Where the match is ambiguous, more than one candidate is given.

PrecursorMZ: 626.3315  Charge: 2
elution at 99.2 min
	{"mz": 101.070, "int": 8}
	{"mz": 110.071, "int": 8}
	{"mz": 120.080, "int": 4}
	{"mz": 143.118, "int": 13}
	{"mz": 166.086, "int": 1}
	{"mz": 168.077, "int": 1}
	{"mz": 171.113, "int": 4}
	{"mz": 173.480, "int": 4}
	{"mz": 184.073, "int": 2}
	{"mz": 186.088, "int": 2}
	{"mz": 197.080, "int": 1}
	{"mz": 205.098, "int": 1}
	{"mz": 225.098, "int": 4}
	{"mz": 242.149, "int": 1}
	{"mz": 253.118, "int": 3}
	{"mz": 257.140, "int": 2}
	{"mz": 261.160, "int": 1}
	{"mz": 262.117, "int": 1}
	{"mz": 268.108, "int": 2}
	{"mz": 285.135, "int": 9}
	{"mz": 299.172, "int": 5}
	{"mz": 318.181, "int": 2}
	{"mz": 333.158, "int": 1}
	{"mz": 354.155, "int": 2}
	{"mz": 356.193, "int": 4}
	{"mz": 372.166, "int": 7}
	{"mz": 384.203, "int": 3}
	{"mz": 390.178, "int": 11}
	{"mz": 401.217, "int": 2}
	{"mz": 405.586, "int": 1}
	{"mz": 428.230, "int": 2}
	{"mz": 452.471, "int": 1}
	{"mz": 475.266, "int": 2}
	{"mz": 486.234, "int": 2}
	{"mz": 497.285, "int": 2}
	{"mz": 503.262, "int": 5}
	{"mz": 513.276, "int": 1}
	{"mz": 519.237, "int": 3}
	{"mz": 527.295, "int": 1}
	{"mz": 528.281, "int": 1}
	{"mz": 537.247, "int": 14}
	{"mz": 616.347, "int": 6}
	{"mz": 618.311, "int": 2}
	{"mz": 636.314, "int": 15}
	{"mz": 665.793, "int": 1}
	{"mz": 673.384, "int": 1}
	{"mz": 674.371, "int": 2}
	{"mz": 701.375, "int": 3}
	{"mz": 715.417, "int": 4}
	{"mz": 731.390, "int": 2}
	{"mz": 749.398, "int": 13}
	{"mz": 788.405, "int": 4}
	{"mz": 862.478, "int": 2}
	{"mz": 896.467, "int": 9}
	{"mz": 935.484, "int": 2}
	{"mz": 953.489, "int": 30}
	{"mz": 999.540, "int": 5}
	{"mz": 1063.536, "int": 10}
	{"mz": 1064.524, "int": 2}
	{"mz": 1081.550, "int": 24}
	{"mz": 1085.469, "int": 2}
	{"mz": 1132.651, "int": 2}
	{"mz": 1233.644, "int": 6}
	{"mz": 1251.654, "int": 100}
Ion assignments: imm(Q) = 101.070, imm(H) = 110.071, imm(F) = 120.080, a2 = 143.118, y1 = 166.086, b2 = 171.113, internal-QG = 186.088, internal-GF = 205.098, internal-HS = 225.098, internal-LQ = 242.149, y2 = 253.118, internal-FH-CO = 257.140, internal-FL = 261.160, internal-FH = 285.135, b3 = 299.172, internal-GFL = 318.181, internal-QGF = 333.158, b4 = 356.193, y3-H2O = 372.166, internal-VFH = 384.203, y3 = 390.178, a5 = 475.266, b5-NH3 = 486.234, internal-LVFH = 497.285, b5 = 503.262, y4-H2O = 519.237, y4 = 537.247, b6 = 616.347, y5-H2O = 618.311, y5 = 636.314, b7 = 715.417, y6-H2O = 731.390, y6 = 749.398, b8 = 862.478, y7 = 896.467, y8-H2O = 935.484, y8 = 953.489, b9 = 999.540, y9-H2O = 1063.536, y9-NH3 = 1064.524, y9 = 1081.550, p = 1251.654
Rank 1: GLQGFLVFHSF (99%)
Formula: C62H86N14O14; Calculated mass: 1250.6448 Da; Matched intensity: 89%; Backbone bonds with an ion: 9 of 10; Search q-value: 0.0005; Neutral mass: 1250.648 Da; Order not fixed by the main ion series: G1-L2

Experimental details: Species: Homo sapiens. Experimental condition: run type: fraction series; strain: SK-N-MC expressing HLA-A*02:01; material: cells; health: Ewing sarcoma; treatment: untreated; extract: HLA class I peptides (bb7.2 immunoprecipitation); fraction: 8. There was no protease digestion in this experiment. Acquisition instrument: Orbitrap Fusion.